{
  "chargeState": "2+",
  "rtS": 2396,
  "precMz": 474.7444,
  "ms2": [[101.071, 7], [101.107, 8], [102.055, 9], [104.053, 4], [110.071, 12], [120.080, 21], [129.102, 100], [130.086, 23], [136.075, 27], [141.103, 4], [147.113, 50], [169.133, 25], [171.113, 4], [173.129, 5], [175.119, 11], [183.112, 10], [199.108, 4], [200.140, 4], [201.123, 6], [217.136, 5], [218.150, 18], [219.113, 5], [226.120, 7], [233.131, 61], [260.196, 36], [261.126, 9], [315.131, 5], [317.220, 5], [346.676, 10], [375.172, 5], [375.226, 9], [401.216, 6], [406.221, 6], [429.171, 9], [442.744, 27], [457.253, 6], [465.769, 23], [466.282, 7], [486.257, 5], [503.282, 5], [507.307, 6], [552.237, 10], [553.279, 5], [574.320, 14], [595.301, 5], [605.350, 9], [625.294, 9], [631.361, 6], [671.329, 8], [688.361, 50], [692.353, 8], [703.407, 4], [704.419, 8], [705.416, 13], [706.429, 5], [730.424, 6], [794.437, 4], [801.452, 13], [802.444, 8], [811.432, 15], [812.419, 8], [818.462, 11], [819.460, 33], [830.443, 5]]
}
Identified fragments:
| m/z | ion |
|---|---|
| 147.113 | y1 |
| 260.196 | y2 |
| 375.226 | y3 |
| 503.282 | y4 |
| 574.320 | y5 |
| 688.361 | y6 |
| 801.452 | y7 |
| 261.126 | b2 |
| 375.172 | b3 |
| 129.102 | y1-H2O |
| 130.086 | y1-NH3 |
| 486.257 | y4-NH3 |
| 671.329 | y6-NH3 |
| 625.294 | b6-CH4SO |
| 233.131 | a2 |
| 442.744 | parent-CH4SO++ |
| 315.131 | int AQD |
| 429.171 | int NAQD |
| 101.071 | Imm-Q |
| 101.107 | Imm-K |
| 104.053 | Imm-M |
Putative IDs:
* M(ox)INAQDIK, probability 99%
Modified residues: oxidation on M1; Calculated mass: 947.4746 Da; Error: -0.4 ppm; Explained intensity: 53%; Bonds covered: 7 of 7; Measured neutral mass: 947.474 Da; Residues whose order the peaks leave open: none

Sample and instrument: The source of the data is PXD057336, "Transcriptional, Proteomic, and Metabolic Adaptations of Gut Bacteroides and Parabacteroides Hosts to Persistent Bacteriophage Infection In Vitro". The sample was digested using trypsin. Instrument = Orbitrap Exploris 480; fragmentation = HCD.